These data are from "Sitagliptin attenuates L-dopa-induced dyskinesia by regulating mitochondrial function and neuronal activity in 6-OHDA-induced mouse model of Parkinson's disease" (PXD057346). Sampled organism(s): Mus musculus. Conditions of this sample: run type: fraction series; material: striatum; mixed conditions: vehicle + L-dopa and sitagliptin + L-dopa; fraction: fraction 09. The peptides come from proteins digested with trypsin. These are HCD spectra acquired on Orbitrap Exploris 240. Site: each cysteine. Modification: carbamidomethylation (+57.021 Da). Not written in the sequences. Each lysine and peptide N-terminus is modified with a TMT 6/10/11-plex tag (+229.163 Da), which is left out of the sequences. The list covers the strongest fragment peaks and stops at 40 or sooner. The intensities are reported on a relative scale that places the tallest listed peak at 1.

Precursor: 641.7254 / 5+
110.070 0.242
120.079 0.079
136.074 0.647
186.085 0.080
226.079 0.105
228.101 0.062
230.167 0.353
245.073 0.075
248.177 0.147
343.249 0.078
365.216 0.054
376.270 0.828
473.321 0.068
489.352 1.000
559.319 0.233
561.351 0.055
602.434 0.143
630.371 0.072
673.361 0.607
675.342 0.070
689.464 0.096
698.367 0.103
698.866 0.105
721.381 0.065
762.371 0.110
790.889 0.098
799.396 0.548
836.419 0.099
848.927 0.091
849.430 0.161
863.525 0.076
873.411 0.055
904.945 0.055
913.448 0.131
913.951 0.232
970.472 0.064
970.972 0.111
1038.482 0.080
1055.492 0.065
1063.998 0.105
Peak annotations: 376.27 (y1); 489.35 (y2); 602.43 (y3); 689.46 (y4); 863.53 (y6); 343.25 (b1); 559.32 (b3); 673.36 (b4); 836.42 (b5); 1038.48 (b7); 698.37 (b8 2+); 799.40 (b10 2+); 848.93 (b11 2+); 913.45 (b12 2+); 970.47 (b13 2+); 790.89 (b10-NH3 2+); 186.09 (NA internal); 245.07 (DE internal); 675.34 (DKSD internal); 136.07 (Y immonium); 230.17 (cleaved tag); 698.87 (b8 2+ isotope); 849.43 (b11 2+ isotope); 913.95 (b12 2+ isotope); 970.97 (b13 2+ isotope)
Interpretation: ISENYSDKSDVENADESSSSILK
Reliability: secure, 99%
Close rivals: none found
Formula: C127[13C]12H225N30[15N]3O52 | Theoretical neutral mass: 3203.6290 Da | Mass error: -12.0 ppm | Matched intensity: 82% | Cleavages seen: 15 of 22 | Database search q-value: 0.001 | From protein: Electrogenic sodium bicarbonate cotransporter 1 (Slc4a4, O88343) | Position in protein: 60-82 | Taxon: Mus musculus | Observed mass: 3203.591 Da | Residues the ladder does not order: S2-E3, S6-D7, S9-D10, A14-S17